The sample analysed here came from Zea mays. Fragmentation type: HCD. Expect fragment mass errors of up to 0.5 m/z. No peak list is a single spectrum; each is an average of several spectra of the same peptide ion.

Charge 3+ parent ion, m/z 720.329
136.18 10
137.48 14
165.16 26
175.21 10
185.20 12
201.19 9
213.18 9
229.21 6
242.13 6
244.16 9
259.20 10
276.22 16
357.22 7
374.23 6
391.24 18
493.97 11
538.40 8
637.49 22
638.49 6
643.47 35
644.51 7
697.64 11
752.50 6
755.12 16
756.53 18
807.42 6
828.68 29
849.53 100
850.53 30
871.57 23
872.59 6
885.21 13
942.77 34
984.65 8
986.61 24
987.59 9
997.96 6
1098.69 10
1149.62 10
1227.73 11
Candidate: FQDLFDDEYHPDVYSIR [0.99]
Intensity explained: 64% | Bond coverage: 12 of 16
Assigned peaks: 175.21 (y_1), 538.40 (y_4), 637.49 (y_5), 752.50 (y_6), 849.53 (y_7), 986.61 (y_8), 493.97 (y_8^2), 1149.62 (y_9), 697.64 (y_11^2), 755.12 (y_12^2), 828.68 (y_13^2), 885.21 (y_14^2), 942.77 (y_15^2), 276.22 (b_2), 391.24 (b_3), 357.22 (y_3-18), 259.20 (b_2-17), 374.23 (b_3-17), 136.18 (immonium Y), 638.49 (y_5 isotope), 850.53 (y_7 isotope), 987.59 (y_8 isotope)